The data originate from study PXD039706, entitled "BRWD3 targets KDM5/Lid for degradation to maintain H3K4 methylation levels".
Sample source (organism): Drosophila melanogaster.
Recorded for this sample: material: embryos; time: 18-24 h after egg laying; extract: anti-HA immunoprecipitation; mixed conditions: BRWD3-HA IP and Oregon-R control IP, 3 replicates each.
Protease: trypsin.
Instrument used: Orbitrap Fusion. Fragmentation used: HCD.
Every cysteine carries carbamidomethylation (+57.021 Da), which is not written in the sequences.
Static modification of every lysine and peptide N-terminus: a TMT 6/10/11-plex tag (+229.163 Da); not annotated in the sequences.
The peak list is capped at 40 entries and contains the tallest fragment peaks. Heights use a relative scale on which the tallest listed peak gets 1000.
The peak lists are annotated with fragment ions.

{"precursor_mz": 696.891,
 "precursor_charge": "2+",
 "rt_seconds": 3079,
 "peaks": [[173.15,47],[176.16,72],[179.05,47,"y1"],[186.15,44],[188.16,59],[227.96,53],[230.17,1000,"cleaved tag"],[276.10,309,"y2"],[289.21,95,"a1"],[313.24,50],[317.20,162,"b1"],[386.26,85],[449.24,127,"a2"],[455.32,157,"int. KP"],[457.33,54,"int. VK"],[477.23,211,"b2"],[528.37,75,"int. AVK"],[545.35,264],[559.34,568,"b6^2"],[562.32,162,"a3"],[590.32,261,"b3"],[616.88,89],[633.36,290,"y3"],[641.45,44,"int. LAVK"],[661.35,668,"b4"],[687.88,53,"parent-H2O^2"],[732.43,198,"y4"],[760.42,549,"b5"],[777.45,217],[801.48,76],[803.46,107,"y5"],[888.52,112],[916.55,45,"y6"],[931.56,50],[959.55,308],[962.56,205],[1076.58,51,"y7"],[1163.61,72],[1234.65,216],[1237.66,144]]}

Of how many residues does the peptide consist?
It contains 8 residues.

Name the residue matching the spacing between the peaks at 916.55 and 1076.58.
For a gap of 160.03, the match is cysteine (C) with carbamidomethylation, with residue mass 160.03.

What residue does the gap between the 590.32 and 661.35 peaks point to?
gap=71.03; residue=alanine (A); residue mass=71.04

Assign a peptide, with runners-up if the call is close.
* SCLAVKPC: 99%

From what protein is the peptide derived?
GH22837p (neo, Q9VAG2), residues 196 to 203.

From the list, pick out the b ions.
b1, b2, b3, b4, b5 and b6.

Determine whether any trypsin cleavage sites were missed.
No site was missed.